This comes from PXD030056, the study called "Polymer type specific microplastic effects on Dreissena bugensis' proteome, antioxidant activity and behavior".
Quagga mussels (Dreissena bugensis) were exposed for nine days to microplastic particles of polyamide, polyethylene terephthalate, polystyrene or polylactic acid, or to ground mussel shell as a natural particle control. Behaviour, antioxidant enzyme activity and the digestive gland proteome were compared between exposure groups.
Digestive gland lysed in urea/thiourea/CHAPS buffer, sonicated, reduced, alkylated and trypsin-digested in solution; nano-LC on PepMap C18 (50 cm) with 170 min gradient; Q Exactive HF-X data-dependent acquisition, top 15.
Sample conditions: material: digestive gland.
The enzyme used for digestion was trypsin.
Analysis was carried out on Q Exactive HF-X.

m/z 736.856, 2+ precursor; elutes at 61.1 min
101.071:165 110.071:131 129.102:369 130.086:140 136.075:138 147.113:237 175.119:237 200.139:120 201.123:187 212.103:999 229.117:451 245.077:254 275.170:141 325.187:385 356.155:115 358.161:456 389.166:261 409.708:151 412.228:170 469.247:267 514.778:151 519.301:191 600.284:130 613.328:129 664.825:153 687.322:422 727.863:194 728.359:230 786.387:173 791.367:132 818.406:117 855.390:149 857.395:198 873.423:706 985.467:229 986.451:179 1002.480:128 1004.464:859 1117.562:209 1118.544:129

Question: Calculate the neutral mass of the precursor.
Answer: 1471.697 Da. Working: subtract the proton mass 1.00728 from the m/z, then multiply by 2.

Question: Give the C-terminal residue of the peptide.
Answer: K, lysine.

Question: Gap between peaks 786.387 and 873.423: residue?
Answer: The gap equals 87.036 and corresponds to serine (S), which has a residue mass of 87.032.

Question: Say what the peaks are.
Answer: {"y1 +K": 147.11, "y3 +GA": 275.17, "y4 +H": 412.23, "y11": 1117.56, "y13^2 +PN": 664.83, "b4": 356.16, "b5 +I": 469.25, "b6 +M": 600.28, "b7 +S": 687.32, "b8 +V": 786.39, "b9 +S": 873.42, "b10 +M": 1004.46, "y1-H2O": 129.10, "y1-NH3": 130.09, "y2-H2O": 200.14, "y2-NH3": 201.12, "b9-H2O": 855.39, "b10-H2O": 986.45, "parent-H2O^2": 727.86, "PN internal": 212.10, "PNI internal": 325.19, "immonium H": 110.07, "parent-H2O^2 13C": 728.36}

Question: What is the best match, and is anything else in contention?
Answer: GSPNIMSVSMGHGAK
P(correct): 0.99